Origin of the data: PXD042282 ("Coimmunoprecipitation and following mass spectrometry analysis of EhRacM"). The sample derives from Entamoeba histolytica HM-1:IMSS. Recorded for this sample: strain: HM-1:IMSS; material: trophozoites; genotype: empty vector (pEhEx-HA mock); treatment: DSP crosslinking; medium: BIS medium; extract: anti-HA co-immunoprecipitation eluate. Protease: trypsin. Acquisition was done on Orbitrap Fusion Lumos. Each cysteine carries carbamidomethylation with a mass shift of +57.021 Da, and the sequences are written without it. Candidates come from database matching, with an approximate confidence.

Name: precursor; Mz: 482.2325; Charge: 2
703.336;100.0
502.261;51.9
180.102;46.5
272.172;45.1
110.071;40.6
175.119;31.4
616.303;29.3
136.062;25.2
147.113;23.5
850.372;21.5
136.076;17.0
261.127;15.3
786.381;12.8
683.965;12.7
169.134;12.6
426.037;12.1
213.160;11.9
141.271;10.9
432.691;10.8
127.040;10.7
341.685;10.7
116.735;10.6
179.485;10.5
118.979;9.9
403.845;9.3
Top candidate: IM(ox)SNPTER (prob. 99%)
Formula: C38H66N12O15S
Calculated monoisotopic mass: 962.4491 Da
Precursor mass error: +1.4 ppm
Share of listed intensity explained: 42%
Backbone bonds with an ion: 5 of 7
Protein: Importin N-terminal domain-containing protein (EHI_171760, C4MAH1)
Measured neutral mass: 962.450 Da
Assignments:
- 175.119: y1+
- 261.127: b2+
- 502.261: y4+
- 616.303: y5+
- 703.336: y6+
- 850.372: y7+